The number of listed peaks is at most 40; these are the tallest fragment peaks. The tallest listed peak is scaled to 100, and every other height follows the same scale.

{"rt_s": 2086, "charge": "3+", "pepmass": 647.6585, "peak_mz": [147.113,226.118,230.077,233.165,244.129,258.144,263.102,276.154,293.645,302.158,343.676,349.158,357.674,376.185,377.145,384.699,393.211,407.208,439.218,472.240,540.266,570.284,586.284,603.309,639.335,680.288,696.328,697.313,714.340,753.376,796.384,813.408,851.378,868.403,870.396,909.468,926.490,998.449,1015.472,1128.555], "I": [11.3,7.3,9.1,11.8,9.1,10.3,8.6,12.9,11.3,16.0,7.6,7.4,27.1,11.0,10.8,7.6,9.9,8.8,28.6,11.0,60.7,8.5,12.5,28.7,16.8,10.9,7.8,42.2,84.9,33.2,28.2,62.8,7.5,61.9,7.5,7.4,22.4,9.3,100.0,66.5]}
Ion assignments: 1015.47 (y8), 714.34 (b6), 1128.56 (y9), 813.41 (b7), 868.40 (y7), 540.27 (y4), 697.31 (b6-NH3), 753.38 (y6), 439.22 (y3), 796.38 (b7-NH3), 357.67 (b6++), 926.49 (b8), 639.34 (y5), 276.15 (y2), 586.28 (b5), 147.11 (y1), 293.65 (b5++), 376.19 (internal-LFD), 472.24 (b4), 377.15 (internal-FDN), 258.14 (y2-H2O), 998.45 (y8-NH3), 244.13 (b2), 230.08 (internal-DN), 407.21 (b7++), 263.10 (internal-FD), 696.33 (b6-H2O), 851.38 (y7-NH3), 909.47 (b8-NH3), 349.16 (b6-NH3++), 226.12 (b2-H2O)
Best match: DKLDNQVLFDNVTYEK
Estimated probability: 99%
Modifications: none
Monoisotopic mass: 1939.9527 Da
Precursor error: +0.5 ppm
Intensity explained: 88%
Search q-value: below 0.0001
From protein: 40S ribosomal protein S25 (NEZAVI_LOCUS9837, A0A9P0MS52)
Species: Nezara viridula

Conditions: Sample organism: Nezara viridula. Conditions of this sample: material: salivary glands; sex and stage: mature female; extract: soluble protein extract, trypsin digest. Protease: trypsin. The experiment used Q Exactive Plus as its mass spectrometer.